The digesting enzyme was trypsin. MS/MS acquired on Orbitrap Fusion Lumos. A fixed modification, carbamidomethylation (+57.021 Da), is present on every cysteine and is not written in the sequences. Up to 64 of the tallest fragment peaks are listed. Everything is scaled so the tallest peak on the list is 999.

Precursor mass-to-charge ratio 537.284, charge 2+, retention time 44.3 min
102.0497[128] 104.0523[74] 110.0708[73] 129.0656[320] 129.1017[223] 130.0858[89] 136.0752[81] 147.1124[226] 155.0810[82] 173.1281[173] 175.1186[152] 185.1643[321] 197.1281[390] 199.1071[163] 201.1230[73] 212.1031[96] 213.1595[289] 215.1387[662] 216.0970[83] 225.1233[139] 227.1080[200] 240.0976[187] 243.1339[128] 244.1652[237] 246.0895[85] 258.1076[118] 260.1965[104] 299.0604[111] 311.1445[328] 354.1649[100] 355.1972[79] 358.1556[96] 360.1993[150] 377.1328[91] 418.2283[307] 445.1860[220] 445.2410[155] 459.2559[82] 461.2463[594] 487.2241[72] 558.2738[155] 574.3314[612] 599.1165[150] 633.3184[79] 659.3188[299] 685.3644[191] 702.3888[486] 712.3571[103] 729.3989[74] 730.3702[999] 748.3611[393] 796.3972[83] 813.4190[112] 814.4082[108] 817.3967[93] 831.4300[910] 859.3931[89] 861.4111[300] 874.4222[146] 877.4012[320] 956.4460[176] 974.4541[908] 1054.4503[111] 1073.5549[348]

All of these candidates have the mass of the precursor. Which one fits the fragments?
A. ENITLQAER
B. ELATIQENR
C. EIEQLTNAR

C, peptide EIEQLTNAR.

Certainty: firm
Peaks accounted for: y7 (831.4300), a2 (215.1387), y5 (574.3314), y4 (461.2463), y6 (702.3888), precursor (1073.5549), y6-17 (685.3644), y1 (175.1186), y3 (360.1993), b2-18 (225.1233), b2 (243.1339), y7-18 (813.4190), y7-17 (814.4082), b3-18 (354.1649)